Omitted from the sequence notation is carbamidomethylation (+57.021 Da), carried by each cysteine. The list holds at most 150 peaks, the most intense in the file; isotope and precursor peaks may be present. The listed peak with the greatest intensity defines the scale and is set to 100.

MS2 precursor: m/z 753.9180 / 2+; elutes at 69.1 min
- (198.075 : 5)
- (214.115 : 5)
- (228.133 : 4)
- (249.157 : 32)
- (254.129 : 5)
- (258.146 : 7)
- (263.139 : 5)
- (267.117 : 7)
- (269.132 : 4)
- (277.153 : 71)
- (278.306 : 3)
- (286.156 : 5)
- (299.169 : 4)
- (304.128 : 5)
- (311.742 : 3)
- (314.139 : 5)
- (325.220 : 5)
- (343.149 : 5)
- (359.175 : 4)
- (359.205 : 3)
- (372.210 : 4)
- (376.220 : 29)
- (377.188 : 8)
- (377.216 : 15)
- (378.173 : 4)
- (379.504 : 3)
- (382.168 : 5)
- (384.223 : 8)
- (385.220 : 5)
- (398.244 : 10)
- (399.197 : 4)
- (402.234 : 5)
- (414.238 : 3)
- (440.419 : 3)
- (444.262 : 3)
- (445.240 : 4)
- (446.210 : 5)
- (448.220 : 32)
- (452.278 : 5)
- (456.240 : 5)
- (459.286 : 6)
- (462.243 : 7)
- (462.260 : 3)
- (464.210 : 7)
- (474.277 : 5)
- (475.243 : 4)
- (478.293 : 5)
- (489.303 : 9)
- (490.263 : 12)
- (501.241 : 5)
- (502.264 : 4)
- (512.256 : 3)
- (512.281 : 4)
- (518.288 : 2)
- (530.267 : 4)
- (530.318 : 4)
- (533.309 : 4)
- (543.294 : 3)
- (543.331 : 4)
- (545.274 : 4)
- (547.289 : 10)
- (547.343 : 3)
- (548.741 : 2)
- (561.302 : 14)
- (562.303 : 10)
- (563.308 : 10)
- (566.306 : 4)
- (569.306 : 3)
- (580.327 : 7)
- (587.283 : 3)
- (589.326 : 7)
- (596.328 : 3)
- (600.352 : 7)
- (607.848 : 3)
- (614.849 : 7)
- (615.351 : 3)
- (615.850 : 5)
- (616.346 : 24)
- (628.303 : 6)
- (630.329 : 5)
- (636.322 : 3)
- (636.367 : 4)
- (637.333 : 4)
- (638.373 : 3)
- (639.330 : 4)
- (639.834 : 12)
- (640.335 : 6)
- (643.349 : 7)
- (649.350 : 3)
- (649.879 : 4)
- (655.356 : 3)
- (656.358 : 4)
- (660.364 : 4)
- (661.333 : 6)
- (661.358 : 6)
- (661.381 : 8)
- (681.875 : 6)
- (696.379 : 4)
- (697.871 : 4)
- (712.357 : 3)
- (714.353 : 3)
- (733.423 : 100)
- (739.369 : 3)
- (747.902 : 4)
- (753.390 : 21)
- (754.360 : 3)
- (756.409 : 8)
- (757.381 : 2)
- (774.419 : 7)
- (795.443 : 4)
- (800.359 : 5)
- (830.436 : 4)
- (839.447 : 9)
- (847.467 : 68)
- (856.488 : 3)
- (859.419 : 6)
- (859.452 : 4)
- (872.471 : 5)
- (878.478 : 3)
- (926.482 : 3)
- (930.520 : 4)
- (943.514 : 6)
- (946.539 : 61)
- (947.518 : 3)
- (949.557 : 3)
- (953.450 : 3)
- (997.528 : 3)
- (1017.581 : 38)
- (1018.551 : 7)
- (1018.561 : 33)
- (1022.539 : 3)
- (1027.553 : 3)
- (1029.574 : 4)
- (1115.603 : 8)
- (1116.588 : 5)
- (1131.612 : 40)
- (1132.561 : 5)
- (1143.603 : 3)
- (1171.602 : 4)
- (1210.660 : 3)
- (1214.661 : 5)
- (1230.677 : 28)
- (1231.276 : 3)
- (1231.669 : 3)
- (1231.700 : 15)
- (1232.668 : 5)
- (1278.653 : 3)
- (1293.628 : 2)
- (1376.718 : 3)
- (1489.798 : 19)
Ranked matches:
#1 IYVNAVNPFITQK (0.99)
Modifications: none
Monoisotopic mass: 1505.8242 Da
Cleavages seen: 10 of 12
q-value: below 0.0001
From protein: TonB-linked outer membrane protein, SusC/RagA family (SAMN05444388_10450, A0A1M5M556)
Position in protein: 948-960
Protein's organism: Flavobacterium johnsoniae
Fragment ions:
733.423	y6+
277.153	b2+
847.467	y7+
946.539	y8+
1131.612	b10+
1017.581	y9+
448.220	int. YVNA
249.157	a2+
376.220	b3+
1230.677	y11+
561.302	b5+
490.263	b4+
562.303	b5+ isotope
489.303	y4+
384.223	int. VNAV
756.409	b7-H2O+
774.419	b7+
258.146	y2-NH3+
643.349	b6-NH3+
1018.551	b9+
1232.668	b11+
1214.661	b11-H2O+
263.139	int. YV
533.309	a5+
399.197	int. NAVN
566.306	y10++
636.367	y5+
660.364	b6+
830.436	y7-NH3+
543.294	b5-H2O+
1376.718	y12-NH3+
757.381	b7-NH3+

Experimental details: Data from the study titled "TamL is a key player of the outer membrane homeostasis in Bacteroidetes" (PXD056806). The sample derives from Flavobacterium johnsoniae. The sample: medium: CYE medium. Digestion was done with trypsin. These spectra were measured on timsTOF Pro.